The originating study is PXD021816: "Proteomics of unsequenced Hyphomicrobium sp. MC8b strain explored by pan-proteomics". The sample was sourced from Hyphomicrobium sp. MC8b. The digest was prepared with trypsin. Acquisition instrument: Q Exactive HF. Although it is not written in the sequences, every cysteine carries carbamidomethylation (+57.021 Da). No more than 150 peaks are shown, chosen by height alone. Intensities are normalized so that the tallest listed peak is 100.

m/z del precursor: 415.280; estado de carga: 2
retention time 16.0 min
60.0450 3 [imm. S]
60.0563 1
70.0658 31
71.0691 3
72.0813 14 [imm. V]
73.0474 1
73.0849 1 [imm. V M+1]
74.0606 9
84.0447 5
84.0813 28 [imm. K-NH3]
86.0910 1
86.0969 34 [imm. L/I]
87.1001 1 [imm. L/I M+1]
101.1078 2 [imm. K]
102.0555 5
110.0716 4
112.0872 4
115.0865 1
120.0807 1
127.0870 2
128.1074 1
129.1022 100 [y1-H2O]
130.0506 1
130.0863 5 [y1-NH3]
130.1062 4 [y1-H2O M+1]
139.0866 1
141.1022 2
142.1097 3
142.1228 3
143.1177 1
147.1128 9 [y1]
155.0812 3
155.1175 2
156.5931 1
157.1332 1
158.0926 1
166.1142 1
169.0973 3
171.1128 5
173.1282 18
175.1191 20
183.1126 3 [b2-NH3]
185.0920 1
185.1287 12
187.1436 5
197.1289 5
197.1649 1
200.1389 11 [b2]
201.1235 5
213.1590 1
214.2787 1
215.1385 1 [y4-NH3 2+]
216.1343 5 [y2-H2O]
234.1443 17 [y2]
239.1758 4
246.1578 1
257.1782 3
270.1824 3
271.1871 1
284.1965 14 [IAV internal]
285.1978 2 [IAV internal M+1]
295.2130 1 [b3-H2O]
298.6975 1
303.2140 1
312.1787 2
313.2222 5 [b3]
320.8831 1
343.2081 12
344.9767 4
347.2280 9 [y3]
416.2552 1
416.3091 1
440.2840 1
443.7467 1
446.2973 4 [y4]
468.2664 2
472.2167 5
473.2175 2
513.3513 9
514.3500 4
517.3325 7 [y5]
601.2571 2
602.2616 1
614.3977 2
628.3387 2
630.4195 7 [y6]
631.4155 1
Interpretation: AKIAVISK
Match confidence: confident
Molecular formula: C38H72N10O10; Calculated mass: 828.5433 Da; Share of listed intensity explained: 55%; Bonds covered: 6 of 7; Neutral mass: 828.545 Da